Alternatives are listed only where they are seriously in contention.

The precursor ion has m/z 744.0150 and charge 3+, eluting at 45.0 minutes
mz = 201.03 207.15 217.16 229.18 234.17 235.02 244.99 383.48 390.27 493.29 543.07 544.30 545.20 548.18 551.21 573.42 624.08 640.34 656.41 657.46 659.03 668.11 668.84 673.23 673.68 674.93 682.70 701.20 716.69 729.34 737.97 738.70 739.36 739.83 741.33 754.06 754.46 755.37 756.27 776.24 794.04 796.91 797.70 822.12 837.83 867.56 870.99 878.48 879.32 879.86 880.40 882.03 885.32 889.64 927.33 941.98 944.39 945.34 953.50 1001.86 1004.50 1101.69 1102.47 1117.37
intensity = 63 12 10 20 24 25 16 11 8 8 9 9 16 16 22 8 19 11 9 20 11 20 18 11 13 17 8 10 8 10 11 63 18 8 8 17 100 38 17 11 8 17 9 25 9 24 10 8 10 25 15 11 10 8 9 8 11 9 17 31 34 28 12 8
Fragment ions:
y2 +SK 234.17
y5 +EYM 657.46
y6 +P 754.46
y7 +I 867.56
y8 +H 1004.50
y9 +P 1101.69
y9++ 551.21
y12++ +EIN 729.34
y14++ +GK 822.12
y15++ +D 879.86
y16++ +E 944.39
y17++ +D 1001.86
b2 +EV 229.18
b12++ 682.70
b13+++ +I 493.29
y2-NH3 217.16
y5-NH3 640.34
a2 201.03
y6 isotope 755.37
Candidates, best first:
1. EVDEDGKEINPHIPEYMSK, probability 0.99
PTMs: none; Theoretical neutral mass: 2229.0260 Da; Precursor mass error: -1.3 ppm; Explained intensity: 46%; Observed mass: 2229.023 Da; Peptide ends: one end was not made by the enzyme

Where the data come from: Sample source (organism): Arabidopsis thaliana. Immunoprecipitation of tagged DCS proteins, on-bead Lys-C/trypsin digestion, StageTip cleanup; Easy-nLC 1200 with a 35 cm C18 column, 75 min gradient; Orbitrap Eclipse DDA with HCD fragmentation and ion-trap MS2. Conditions of this sample: genotype: DCS5 overexpression (YFP tag); treatment: immunoprecipitation bait DCS5 (YFP tag). The peptides result from digestion with trypsin. Precursor fragmentation: HCD. Fragment masses are of low resolution, good to about 0.5 m/z.